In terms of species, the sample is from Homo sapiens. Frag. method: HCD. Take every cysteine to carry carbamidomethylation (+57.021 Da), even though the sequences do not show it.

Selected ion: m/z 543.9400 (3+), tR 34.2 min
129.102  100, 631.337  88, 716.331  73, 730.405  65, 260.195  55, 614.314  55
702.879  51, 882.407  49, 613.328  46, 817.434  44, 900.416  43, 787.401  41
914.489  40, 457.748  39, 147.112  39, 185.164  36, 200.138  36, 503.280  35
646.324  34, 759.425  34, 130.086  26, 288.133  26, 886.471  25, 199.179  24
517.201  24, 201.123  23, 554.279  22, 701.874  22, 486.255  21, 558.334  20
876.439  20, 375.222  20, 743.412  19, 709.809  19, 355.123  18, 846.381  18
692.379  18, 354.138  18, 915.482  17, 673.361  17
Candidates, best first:
  [Carbamyl]-RTWNDPSVQQDIK, 0.90
Calculated mass: 1628.7907 Da; Precursor mass error: +4.6 ppm; Protein match: Endoplasmic reticulum chaperone BiP (HSPA5, P11021); Protein positions: 101-113; Organism: Homo sapiens; Neutral mass: 1628.798 Da
Peak labels: 147.112 y1, 260.195 y2, 375.222 y3, 503.280 y4, 631.337 y5, 730.405 y6, 817.434 y7, 914.489 y8, 457.748 y8^2+, 129.102 y1-18, 130.086 y1-17, 486.255 y4-17, 613.328 y5-18, 614.314 y5-17, 288.133 int. TW, 517.201 int. TWND